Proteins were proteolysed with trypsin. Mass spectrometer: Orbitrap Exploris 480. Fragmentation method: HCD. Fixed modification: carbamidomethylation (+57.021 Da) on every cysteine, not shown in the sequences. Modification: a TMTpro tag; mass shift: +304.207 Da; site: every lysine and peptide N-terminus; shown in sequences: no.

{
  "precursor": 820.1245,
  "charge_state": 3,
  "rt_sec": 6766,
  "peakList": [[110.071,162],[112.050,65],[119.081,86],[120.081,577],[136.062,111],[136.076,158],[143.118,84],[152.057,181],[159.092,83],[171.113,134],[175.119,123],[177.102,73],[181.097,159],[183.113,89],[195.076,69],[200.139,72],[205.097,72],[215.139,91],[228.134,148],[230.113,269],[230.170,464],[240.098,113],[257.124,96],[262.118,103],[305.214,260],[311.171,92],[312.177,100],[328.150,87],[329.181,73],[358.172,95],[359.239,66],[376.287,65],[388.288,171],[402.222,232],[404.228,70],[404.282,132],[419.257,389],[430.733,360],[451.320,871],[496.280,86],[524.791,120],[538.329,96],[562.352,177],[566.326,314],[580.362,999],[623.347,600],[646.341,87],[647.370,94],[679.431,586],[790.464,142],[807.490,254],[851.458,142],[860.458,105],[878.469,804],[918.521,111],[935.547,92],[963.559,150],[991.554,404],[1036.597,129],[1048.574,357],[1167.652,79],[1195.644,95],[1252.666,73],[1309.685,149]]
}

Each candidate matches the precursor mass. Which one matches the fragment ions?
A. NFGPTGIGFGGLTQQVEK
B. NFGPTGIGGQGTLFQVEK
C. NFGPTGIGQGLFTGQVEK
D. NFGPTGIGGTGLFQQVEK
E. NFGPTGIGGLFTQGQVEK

A. Count the b and y ions that match: 16 for A, 11 for B, 11 for C, 12 for D and 11 for E.

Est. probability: 0.99
Annotated peaks: imm. F = 120.081, internal GI-CO = 143.118, internal GI = 171.113, internal FG-CO = 177.102, internal QV-CO = 200.139, internal FG = 205.097, internal LT = 215.139, internal QV = 228.134, internal TQ = 230.113, internal QQ = 257.124, internal GFG = 262.118, tag ion = 305.214, internal TGIG = 329.181, internal TQQ = 358.172, b1 = 419.257, y1 = 451.320, a2 = 538.329, y2-H2O = 562.352, b2 = 566.326, y2 = 580.362, b3 = 623.347, y3 = 679.431, y4-NH3 = 790.464, y4 = 807.490, b6-H2O = 860.458, b6 = 878.469, y15++ = 918.521, y5 = 935.547, a7 = 963.559, b7 = 991.554, y6 = 1036.597, b8 = 1048.574, a9 = 1167.652, b9 = 1195.644, b10 = 1252.666, b11 = 1309.685